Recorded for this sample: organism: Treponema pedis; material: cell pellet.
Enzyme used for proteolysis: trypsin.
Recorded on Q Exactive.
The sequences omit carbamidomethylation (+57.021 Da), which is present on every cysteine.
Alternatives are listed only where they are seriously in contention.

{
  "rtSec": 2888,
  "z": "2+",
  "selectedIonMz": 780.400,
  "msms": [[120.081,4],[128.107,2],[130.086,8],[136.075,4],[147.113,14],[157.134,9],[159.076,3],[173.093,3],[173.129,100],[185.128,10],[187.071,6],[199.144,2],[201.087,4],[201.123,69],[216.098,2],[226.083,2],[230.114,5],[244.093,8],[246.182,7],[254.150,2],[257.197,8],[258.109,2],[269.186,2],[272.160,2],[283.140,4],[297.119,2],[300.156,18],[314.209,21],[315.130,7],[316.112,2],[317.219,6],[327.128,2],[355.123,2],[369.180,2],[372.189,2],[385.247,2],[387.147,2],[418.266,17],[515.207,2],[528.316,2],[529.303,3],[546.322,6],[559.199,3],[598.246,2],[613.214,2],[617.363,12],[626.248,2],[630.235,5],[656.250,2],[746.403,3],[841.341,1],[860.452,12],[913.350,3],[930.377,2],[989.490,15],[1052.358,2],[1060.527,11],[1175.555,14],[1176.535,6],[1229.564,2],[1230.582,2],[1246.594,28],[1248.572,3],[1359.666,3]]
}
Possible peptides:
* SIIADAENEAQTAVK [99%]
Mods: none
Elemental formula: C65H110N18O26
Share of listed intensity explained: 86%
Bond coverage: 13 of 14
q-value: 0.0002
Protein: V-type ATP synthase subunit E (atpE, S6A019)
Position in protein: 37-51
Residues whose order the peaks leave open: S1-I2
Ions assigned: 147.113 [y1]; 246.182 [y2]; 317.219 [y3]; 418.266 [y4]; 546.322 [y5]; 617.363 [y6]; 746.403 [y7]; 860.452 [y8]; 989.490 [y9]; 1060.527 [y10]; 1175.555 [y11]; 1246.594 [y12]; 1359.666 [y13]; 201.123 [b2]; 314.209 [b3]; 385.247 [b4]; 130.086 [y1-NH3]; 528.316 [y5-H2O]; 529.303 [y5-NH3]; 1229.564 [y12-NH3]; 173.129 [a2]; 157.134 [int. IA-CO]; 159.076 [int. AD-CO]; 173.093 [int. TA]; 185.128 [int. IA]; 187.071 [int. AD]; 201.087 [int. AE]; 216.098 [int. EN-CO]; 226.083 [int. EN-H2O]; 230.114 [int. QT]; 244.093 [int. EN]; 254.150 [int. TAV-H2O]; 258.109 [int. ADA]; 272.160 [int. TAV]; 297.119 [int. AEN-H2O]; 300.156 [int. IAD]; 315.130 [int. AEN]; 316.112 [int. DAE]; 372.189 [int. AQTA]